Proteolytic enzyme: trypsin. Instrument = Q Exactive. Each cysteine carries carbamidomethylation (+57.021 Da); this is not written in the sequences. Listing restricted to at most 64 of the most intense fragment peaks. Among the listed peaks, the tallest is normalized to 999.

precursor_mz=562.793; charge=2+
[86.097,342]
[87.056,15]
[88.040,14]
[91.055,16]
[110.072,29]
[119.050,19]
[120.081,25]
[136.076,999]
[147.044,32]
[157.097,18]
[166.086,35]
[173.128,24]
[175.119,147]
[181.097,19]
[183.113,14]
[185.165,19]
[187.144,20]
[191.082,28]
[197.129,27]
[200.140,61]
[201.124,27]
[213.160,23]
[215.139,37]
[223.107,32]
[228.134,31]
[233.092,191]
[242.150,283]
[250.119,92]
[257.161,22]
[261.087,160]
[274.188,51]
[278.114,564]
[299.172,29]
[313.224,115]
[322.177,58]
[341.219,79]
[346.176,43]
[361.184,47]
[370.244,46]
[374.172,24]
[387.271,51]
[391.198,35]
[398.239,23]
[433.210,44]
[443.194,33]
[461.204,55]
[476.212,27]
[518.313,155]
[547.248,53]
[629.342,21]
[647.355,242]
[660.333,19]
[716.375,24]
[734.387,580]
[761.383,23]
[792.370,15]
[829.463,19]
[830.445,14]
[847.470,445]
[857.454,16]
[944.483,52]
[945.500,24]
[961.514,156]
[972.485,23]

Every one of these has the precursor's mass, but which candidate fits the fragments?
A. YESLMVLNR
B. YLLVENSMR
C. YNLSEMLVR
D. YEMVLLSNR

YNLSEMLVR, candidate C. Matches among the b and y ions: 2 for A, 2 for B, 10 for C and 2 for D.

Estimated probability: 99%
Interpreted peaks: 86.097 -> imm(L/I), 87.056 -> imm(N), 136.076 -> imm(Y), 173.128 -> int. LS-28, 175.119 -> y(1), 183.113 -> int. LS-18, 185.165 -> int. LV-28, 200.140 -> int. NL-28, 201.124 -> int. LS, 213.160 -> int. LV, 228.134 -> int. NL, 250.119 -> a(2), 257.161 -> y(2)-17, 261.087 -> b(2)-17, 274.188 -> y(2), 278.114 -> b(2), 370.244 -> y(3)-17, 374.172 -> b(3)-17, 387.271 -> y(3), 391.198 -> b(3), 461.204 -> b(4)-17, 518.313 -> y(4), 629.342 -> y(5)-18, 647.355 -> y(5), 716.375 -> y(6)-18, 734.387 -> y(6), 829.463 -> y(7)-18, 830.445 -> y(7)-17, 847.470 -> y(7), 944.483 -> y(8)-17, 961.514 -> y(8)
Probably co-isolated: EILDHMAITLADGER (3+), giving 361.184 -> y(3), 476.212 -> y(4), 547.248 -> y(5), 660.333 -> y(6), 761.383 -> y(7), 945.500 -> y(9)